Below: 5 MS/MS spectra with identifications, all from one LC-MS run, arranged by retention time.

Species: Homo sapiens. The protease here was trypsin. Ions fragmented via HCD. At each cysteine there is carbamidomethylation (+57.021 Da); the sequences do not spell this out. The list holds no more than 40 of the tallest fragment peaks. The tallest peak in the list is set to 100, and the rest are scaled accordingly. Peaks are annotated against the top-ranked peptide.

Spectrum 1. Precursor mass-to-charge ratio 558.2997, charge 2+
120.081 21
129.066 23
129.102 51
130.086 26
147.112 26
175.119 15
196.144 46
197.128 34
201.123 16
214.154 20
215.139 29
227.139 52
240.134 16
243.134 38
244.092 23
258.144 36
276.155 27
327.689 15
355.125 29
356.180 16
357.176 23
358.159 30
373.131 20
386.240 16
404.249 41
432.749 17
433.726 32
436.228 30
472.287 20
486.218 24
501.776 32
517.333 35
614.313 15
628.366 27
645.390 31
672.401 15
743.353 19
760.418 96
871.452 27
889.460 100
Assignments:
147.112,y1+
276.155,y2+
404.249,y3+
517.333,y4+
645.390,y5+
760.418,y6+
889.460,y7+
501.776,y8++
227.139,b2+
356.180,b3+
129.102,y1-H2O+
130.086,y1-NH3+
258.144,y2-H2O+
386.240,y3-H2O+
628.366,y5-NH3+
871.452,y7-H2O+
436.228,y7-H2O++
215.139,internal-IE-CO
243.134,internal-IE
244.092,internal-DQ
355.125,internal-EDQ-H2O
357.176,internal-DQL
358.159,internal-IED
373.131,internal-EDQ
486.218,internal-IEDQ
Peptide candidates:
  [Acetyl]-AIEDQLKEK: secure
Elemental formula: C48H82N12O18 | Calculated mass: 1114.5870 Da | Species: Homo sapiens | Measured neutral mass: 1114.585 Da

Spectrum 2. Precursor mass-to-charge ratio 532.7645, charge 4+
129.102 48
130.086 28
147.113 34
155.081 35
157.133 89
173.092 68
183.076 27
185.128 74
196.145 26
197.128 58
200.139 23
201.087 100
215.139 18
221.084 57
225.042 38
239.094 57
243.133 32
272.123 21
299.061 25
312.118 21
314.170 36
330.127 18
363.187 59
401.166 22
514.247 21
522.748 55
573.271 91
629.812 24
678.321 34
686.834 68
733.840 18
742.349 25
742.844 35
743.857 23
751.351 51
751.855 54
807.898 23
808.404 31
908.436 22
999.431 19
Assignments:
147.113,y1+
363.187,y3+
522.748,y9++
573.271,y10++
629.812,y11++
686.834,y12++
751.351,y13++
807.898,y14++
185.128,b2+
314.170,b3+
514.247,b5+
129.102,y1-H2O+
130.086,y1-NH3+
173.092,y3-H2O++
678.321,y12-NH3++
742.349,y13-H2O++
742.844,y13-NH3++
157.133,a2+
183.076,internal-AE-H2O
197.128,internal-LT-H2O
201.087,internal-AE
215.139,internal-LT
243.133,internal-EI
272.123,internal-AEA
312.118,internal-EAE-H2O
330.127,internal-EAE
401.166,internal-AEAE
751.855,y13++ iso1
808.404,y14++ iso1
Peptide candidates:
  IAEAEIENLTGARHMESEK: secure
Elemental formula: C88H146N26O33S | Calculated mass: 2127.0266 Da | Species: Homo sapiens | Measured neutral mass: 2127.029 Da

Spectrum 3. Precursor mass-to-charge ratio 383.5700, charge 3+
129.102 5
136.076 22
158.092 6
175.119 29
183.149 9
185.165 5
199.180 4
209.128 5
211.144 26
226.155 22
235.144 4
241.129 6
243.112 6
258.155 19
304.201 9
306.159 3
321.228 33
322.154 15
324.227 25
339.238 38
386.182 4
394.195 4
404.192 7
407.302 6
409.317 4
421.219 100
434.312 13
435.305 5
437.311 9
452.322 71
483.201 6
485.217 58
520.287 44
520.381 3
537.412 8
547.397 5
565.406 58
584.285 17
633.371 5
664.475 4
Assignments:
175.119,y1+
322.154,y2+
485.217,y3+
243.112,y3++
584.285,y4+
226.155,b2+
339.238,b3+
452.322,b4+
565.406,b5+
664.475,b6+
158.092,y1-NH3+
258.155,y2-CH4SO+
421.219,y3-CH4SO+
520.287,y4-CH4SO+
633.371,y5-CH4SO+
209.128,b2-NH3+
321.228,b3-H2O+
434.312,b4-H2O+
547.397,b5-H2O+
324.227,b6-NH3++
537.412,a5+
183.149,internal-PL-CO
211.144,internal-PL
437.311,internal-PLIL
136.076,immonium Y
Peptide candidates:
  KPLILVYM[Oxidation]R: probable
Elemental formula: C54H93N13O12S | Calculated mass: 1147.6787 Da | Species: Homo sapiens | Measured neutral mass: 1147.688 Da

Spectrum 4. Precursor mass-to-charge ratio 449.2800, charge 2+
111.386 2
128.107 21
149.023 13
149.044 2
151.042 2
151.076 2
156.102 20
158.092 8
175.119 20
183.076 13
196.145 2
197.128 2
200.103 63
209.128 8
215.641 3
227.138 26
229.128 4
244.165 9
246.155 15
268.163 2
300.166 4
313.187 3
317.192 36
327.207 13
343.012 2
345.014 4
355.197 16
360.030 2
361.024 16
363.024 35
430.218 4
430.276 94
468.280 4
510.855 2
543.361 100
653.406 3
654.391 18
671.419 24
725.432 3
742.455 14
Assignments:
175.119,y1+
246.155,y2+
317.192,y3+
430.276,y4+
215.641,y4++
543.361,y5+
671.419,y6+
742.455,y7+
156.102,b1+
227.138,b2+
355.197,b3+
468.280,b4+
158.092,y1-NH3+
229.128,y2-NH3+
300.166,y3-NH3+
654.391,y6-NH3+
725.432,y7-NH3+
209.128,b2-H2O+
128.107,a1+
200.103,internal-AQ
313.187,internal-AQI
Peptide candidates:
  [Acetyl]-LAQILAAR: secure
Elemental formula: C40H72N12O11 | Calculated mass: 896.5444 Da | Species: Homo sapiens | Measured neutral mass: 896.545 Da

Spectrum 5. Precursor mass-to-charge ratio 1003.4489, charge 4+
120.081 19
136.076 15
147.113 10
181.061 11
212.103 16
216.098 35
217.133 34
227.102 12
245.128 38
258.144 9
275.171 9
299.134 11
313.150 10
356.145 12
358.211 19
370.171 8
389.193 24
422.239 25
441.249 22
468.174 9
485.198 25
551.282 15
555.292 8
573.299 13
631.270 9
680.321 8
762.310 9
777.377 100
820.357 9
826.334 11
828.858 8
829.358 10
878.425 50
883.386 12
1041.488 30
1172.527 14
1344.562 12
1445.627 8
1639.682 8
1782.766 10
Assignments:
147.113,y1+
275.171,y2+
422.239,y3+
551.282,y4+
680.321,y5+
777.377,y6+
389.193,y6++
878.425,y7+
1041.488,y8+
1172.527,y9+
1445.627,y12+
828.858,y14++
216.098,b2+
1782.766,b15+
258.144,y2-NH3+
1639.682,y14-NH3+
820.357,y14-NH3++
299.134,b3-H2O+
370.171,b4-H2O+
826.334,b14-H2O++
212.103,internal-NP
217.133,internal-PF-CO
227.102,internal-PE
245.128,internal-PF
313.150,internal-TNP
356.145,internal-PEE
358.211,internal-FLP
485.198,internal-PNTGD
573.299,internal-PFLTN
631.270,internal-PEEFQ
120.081,immonium F
136.076,immonium Y
829.358,y14++ iso1
Peptide candidates:
  SQTAEYM[Oxidation]QSHVEDFLPFLTNPNTGDMYTPEEFQK: probable
Elemental formula: C177H256N42O61S2 | Calculated mass: 4009.7663 Da | Species: Homo sapiens | Measured neutral mass: 4009.766 Da